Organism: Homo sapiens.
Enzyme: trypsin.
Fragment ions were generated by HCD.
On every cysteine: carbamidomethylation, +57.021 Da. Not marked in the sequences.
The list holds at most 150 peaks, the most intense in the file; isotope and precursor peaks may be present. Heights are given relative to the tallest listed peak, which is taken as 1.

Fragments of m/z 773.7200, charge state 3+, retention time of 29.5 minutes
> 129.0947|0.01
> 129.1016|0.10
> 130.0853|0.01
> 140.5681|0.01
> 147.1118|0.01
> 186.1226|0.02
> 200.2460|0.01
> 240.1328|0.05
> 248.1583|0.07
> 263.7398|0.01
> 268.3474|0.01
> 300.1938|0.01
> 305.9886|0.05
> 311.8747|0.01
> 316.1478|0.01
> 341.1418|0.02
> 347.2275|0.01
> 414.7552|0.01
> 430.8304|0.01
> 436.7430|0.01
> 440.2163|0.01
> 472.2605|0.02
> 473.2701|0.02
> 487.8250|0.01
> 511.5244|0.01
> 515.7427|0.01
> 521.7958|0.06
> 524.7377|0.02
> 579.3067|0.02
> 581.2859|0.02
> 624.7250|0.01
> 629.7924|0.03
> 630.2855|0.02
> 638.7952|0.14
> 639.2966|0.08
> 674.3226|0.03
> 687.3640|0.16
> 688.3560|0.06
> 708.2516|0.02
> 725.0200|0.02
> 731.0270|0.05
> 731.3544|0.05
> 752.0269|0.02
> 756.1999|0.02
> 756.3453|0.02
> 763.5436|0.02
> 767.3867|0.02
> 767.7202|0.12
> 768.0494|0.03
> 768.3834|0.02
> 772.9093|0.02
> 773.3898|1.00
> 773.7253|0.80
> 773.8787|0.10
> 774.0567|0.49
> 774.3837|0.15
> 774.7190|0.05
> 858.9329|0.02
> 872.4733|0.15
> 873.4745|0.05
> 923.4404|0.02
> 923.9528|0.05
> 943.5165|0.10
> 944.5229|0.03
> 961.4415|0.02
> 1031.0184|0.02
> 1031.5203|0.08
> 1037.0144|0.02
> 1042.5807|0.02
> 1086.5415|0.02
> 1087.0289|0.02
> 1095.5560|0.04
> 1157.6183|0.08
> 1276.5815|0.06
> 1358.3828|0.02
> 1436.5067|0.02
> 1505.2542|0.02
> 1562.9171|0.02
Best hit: KESKEEETSIDVAGKPNEVTK selected as M+1
How sure: probable, 90%
Modified residues: none
Monoisotopic mass: 2317.1649 Da
Share of listed intensity explained: 80%
Backbone bonds with an ion: 13 of 20
Protein match: Monocarboxylate transporter 1 (SLC16A1, P53985)
Residues: 459-479
Species: Homo sapiens
Order taken from the database: K1-E2, S3-K4, E6-T8, G14-K15, P16-E18
Ions assigned: 147.1118 (y1); 248.1583 (y2); 347.2275 (y3); 687.3640 (y6); 872.4733 (y8); 436.7430 (y8 2+); 943.5165 (y9); 472.2605 (y9 2+); 1042.5807 (y10); 521.7958 (y10 2+); 1157.6183 (y11); 579.3067 (y11 2+); 858.9329 (y16 2+); 923.4404 (y17 2+); 1031.0184 (y19 2+); 473.2701 (b4); 961.4415 (b8); 524.7377 (b9 2+); 581.2859 (b10 2+); 1276.5815 (b11); 638.7952 (b11 2+); 1086.5415 (b20 2+); 129.1016 (y1-H2O); 130.0853 (y1-NH3); 1087.0289 (y20-NH3 2+); 240.1328 (b2-H2O); 515.7427 (b9-H2O 2+); 629.7924 (b11-H2O 2+); 630.2855 (b11-NH3 2+); 767.3867 (prec-H2O 3+); 767.7202 (prec-NH3 3+); 773.3898 (prec 3+); 186.1226 (internal-GK); 316.1478 (internal-SID); 341.1418 (internal-PNE); 639.2966 (b11 2+ iso1); 768.0494 (prec-NH3 3+ iso1); 768.3834 (prec-NH3 3+ iso2); 773.7253 (prec 3+ iso1); 774.0567 (prec 3+ iso2); 873.4745 (y8 iso1); 944.5229 (y9 iso1); 1031.5203 (y19 2+ iso1)